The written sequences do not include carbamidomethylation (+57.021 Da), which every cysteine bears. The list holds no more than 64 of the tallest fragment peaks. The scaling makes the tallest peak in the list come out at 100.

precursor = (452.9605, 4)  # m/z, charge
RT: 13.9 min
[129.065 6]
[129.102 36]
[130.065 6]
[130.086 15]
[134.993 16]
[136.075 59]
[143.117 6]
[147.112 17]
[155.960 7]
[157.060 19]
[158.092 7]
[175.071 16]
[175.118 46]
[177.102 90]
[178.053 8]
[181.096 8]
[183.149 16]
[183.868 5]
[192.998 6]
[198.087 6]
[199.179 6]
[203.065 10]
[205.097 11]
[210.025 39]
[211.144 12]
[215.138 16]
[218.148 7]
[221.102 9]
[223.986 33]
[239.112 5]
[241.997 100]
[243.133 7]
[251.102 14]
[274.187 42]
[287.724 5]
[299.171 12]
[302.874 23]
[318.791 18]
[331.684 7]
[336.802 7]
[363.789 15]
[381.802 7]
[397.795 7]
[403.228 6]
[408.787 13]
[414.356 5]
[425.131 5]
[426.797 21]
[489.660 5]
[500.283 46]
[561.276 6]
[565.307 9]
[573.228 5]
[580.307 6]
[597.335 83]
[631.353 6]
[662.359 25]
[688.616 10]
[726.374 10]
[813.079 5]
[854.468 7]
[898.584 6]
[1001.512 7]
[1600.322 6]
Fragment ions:
| m/z | ion |
|---|---|
| 175.12 | y1 |
| 274.19 | y2 |
| 403.23 | y3 |
| 500.28 | y4 |
| 597.34 | y5 |
| 299.17 | y5(2+) |
| 726.37 | y6 |
| 854.47 | y7 |
| 1001.51 | y8 |
| 205.10 | b2 |
| 158.09 | y1-NH3 |
| 580.31 | y5-NH3 |
| 561.28 | y9-NH3(2+) |
| 177.10 | a2 |
| 136.08 | immonium Y |
Potential peptides:
  GFSDYTHM[Oxidation]KEPPEVR	0.99
Modifications: oxidation on M8; Elemental formula: C79H117N21O26S; Theoretical neutral mass: 1807.8199 Da; Explained intensity: 40%; Cleavages seen: 9 of 14; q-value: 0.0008; From protein: Nebulette (Nebl, Q0II04); Position in protein: 135-149; Species: Mus musculus; Neutral mass: 1807.813 Da

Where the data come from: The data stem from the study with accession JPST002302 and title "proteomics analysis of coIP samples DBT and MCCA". Taxon: Mus musculus. Experimental condition: genotype: wild type; treatment: IgG control pull-down. The peptides result from digestion with trypsin. The measurements used Q Exactive as the mass spectrometer and HCD for fragmentation.